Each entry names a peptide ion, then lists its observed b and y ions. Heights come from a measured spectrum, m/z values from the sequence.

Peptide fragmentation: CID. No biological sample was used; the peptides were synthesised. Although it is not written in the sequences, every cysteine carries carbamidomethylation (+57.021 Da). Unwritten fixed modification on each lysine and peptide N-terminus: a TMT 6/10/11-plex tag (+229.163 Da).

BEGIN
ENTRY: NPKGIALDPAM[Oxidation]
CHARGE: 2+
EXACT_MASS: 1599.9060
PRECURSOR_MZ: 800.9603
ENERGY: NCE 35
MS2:
    334.14 (30) y3
    344.21 (20) b1
    484.82 (10) b5 2+
    520.34 (20) b6 2+
    576.88 (40) b7 2+
    633.29 (10) y6
    634.39 (999) b8 2+
    682.92 (10) b9 2+
    718.44 (80) b10 2+
    968.63 (20) b5
    1039.67 (10) b6
    1152.75 (20) b7
    1267.78 (70) b8
END

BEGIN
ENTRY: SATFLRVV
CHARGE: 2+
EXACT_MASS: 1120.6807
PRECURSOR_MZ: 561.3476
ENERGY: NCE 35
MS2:
    217.15 (30) y2
    317.20 (80) b1
    373.26 (20) y3
    388.24 (70) b2
    453.27 (999) b6 2+
    486.34 (40) y4
    489.29 (220) b3
    502.81 (170) b7 2+
    633.41 (50) y5
    636.36 (460) b4
    734.46 (110) y6
    749.44 (220) b5
    805.49 (130) y7
END

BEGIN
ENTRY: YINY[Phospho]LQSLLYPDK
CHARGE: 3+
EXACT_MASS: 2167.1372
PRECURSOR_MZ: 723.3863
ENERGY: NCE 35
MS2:
    294.68 (40) y3 2+
    376.28 (230) y1
    432.76 (10) y5 2+
    489.30 (50) y6 2+
    491.30 (30) y2
    506.32 (10) b2
    532.81 (10) y7 2+
    588.36 (999) y3
    596.84 (110) y8 2+
    620.36 (30) b3
    653.38 (350) y9 2+
    751.42 (340) y4
    863.39 (20) b4
    864.50 (120) y5
    976.47 (20) b5
    1104.53 (20) b6
    1191.56 (20) b7
    1304.65 (10) b8
    1417.73 (30) b9
END

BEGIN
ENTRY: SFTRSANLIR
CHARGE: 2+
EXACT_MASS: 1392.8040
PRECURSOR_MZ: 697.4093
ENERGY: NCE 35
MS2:
    288.20 (40) y2
    317.20 (60) b1
    401.29 (50) y3
    415.25 (20) y7 2+
    464.27 (70) b2
    465.78 (60) y8 2+
    497.27 (120) b7 2+
    515.33 (30) y4
    539.31 (180) y9 2+
    553.81 (280) b8 2+
    565.32 (80) b3
    586.37 (110) y5
    610.35 (679) b9 2+
    673.40 (539) y6
    721.42 (140) b4
    808.45 (60) b5
    829.50 (50) y7
    879.49 (40) b6
    930.55 (30) y8
    993.53 (70) b7
    1077.62 (30) y9
    1106.62 (190) b8
    1219.70 (999) b9
END

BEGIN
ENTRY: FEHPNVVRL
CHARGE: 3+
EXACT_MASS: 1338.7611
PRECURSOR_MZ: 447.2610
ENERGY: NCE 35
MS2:
    288.20 (30) y2
    322.17 (120) b3 2+
    349.22 (999) y6 2+
    377.24 (20) b1
    387.27 (100) y3
    417.75 (10) y7 2+
    427.72 (110) b5 2+
    477.26 (30) b6 2+
    486.34 (200) y4
    506.28 (180) b2
    600.38 (190) y5
    643.34 (639) b3
    697.44 (120) y6
END

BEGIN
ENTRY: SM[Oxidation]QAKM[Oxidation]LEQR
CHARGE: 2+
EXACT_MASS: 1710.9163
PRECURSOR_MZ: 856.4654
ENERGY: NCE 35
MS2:
    303.18 (659) y2
    317.20 (110) b1
    432.22 (90) y3
    464.24 (20) b2
    545.30 (180) y4
    560.82 (20) y7 2+
    584.32 (30) b6 2+
    592.30 (140) b3
    624.85 (150) y8 2+
    663.33 (999) b4
    692.34 (90) y5
    698.37 (60) y9 2+
    705.38 (50) b8 2+
    769.41 (200) b9 2+
    1020.59 (90) b5
    1049.60 (90) y6
    1120.63 (20) y7
    1167.63 (60) b6
    1248.69 (40) y8
    1280.71 (20) b7
    1395.73 (10) y9
    1409.75 (779) b8
    1537.81 (150) b9
END